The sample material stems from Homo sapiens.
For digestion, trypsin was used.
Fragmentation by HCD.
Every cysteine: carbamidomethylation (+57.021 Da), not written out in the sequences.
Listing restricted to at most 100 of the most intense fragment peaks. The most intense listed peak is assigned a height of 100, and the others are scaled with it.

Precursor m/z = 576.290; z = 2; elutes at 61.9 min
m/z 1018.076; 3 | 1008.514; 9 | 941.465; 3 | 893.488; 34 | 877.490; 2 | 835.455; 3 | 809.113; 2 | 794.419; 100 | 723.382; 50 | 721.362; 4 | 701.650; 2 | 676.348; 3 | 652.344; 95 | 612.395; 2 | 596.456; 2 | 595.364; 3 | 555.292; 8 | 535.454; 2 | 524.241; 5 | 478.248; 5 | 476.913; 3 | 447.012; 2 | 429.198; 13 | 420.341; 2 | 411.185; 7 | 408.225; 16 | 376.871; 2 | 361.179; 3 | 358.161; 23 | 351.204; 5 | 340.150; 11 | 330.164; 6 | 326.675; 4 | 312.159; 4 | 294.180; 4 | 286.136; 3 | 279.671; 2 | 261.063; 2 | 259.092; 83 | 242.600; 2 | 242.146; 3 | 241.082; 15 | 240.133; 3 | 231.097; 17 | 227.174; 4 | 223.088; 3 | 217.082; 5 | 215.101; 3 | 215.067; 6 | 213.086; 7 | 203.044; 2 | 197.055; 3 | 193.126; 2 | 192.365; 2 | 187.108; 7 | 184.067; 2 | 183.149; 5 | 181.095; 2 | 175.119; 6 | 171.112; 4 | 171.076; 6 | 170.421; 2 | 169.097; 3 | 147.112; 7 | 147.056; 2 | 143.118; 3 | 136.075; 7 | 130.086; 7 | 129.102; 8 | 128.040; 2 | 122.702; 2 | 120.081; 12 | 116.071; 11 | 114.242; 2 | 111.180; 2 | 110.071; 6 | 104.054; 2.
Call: [Acetyl]-TDVAAPFGGFK (99%)
Theoretical neutral mass: 1150.5659 Da | Protein match: Cytosolic 10-formyltetrahydrofolate dehydrogenase (ALDH1L1, O75891) | Position in protein: 866-876 | Order not fixed by the main ion series: none
Fragment matches: 147.11 (y1) | 294.18 (y2) | 351.20 (y3) | 408.23 (y4) | 555.29 (y5) | 652.34 (y6) | 326.68 (y6++) | 723.38 (y7) | 794.42 (y8) | 893.49 (y9) | 1008.51 (y10) | 259.09 (b2) | 358.16 (b3) | 429.20 (b4) | 129.10 (y1-H2O) | 130.09 (y1-NH3) | 241.08 (b2-H2O) | 340.15 (b3-H2O) | 411.19 (b4-H2O) | 116.07 (a1) | 231.10 (a2) | 330.16 (a3) | 143.12 (internal-VA-CO) | 169.10 (internal-AP) | 171.11 (internal-VA) | 187.11 (internal-DV-CO) | 215.10 (internal-DV) | 240.13 (internal-AAP) | 120.08 (imm(F))